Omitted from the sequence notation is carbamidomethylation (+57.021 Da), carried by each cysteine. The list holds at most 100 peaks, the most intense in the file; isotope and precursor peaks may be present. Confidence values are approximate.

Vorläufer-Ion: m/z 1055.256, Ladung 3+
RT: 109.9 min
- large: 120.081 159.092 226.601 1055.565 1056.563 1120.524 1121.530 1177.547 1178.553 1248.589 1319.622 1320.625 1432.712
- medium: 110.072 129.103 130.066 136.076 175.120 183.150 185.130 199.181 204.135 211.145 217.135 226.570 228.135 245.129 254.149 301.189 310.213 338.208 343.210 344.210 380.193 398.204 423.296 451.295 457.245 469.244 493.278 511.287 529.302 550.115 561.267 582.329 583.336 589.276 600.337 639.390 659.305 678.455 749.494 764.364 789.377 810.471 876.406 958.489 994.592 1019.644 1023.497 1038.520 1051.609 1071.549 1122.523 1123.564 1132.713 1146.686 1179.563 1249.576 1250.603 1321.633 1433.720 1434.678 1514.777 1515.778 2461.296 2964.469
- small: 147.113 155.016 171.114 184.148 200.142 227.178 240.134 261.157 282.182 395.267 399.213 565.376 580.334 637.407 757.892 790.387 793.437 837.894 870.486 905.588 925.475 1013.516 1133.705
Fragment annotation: 175.120 [y1 +R]; 343.210 [y3 +PA]; 457.245 [y4 +N]; 789.377 [y8]; 876.406 [y9 +S]; 1120.524 [y11 +PF]; 1177.547 [y12 +G]; 589.276 [y12^2]; 1248.589 [y13 +A]; 1319.622 [y14 +A]; 1432.712 [y15 +L]; 529.302 [b6]; 600.337 [b7 +A]; 810.471 [b9 +PL]; 994.592 [b11 +AI]; 1051.609 [b12 +G]; 240.134 [b3-H2O]; 398.204 [b5-H2O]; 511.287 [b6-H2O]; 582.329 [b7-H2O]; 1146.686 [b13-H2O]; 171.114 [internal LG]; 183.150 [internal PL-CO]; 185.130 [internal IA]; 199.181 [internal LI-CO]; 200.142 [internal NI-CO]; 211.145 [internal PL]; 217.135 [internal PF-CO]; 227.178 [internal LI]; 228.135 [internal NI]; 245.129 [internal PF]; 282.182 [internal IAP]; 395.267 [internal IAPL]; 565.376 [internal PLAIGL]; 120.081 [immonium F]; 344.210 [y3 isotope]; 583.336 [b7-H2O isotope]; 790.387 [y8 isotope]; 1121.530 [y11 isotope]; 1122.523 [y11 2nd isotope]; 1178.553 [y12 isotope]; 1179.563 [y12 2nd isotope]; 1320.625 [y14 isotope]; 1321.633 [y14 2nd isotope]; 1433.720 [y15 isotope]
Sequence: GSLGTIAPLAIGLIVGANILAAGPFSGGSMNPAR (confidence 90%)
Modified residues: none; Formula: C141H235N39O41S; Theoretical neutral mass: 3162.7223 Da; Matched intensity: 56%; Order taken from the database: G1-I6, P8-L9, A10-I11, L13-I19, P24-F25, G27-M30, P32-A33

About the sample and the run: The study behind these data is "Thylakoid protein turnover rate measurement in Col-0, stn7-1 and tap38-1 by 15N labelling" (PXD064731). Taxonomy: Arabidopsis thaliana. Experimental condition: strain: Col-0; genotype: wild type; treatment: 15N metabolic labelling. Digested with trypsin. Mass spectrometer: Orbitrap Exploris 240. Fragmentation method: HCD.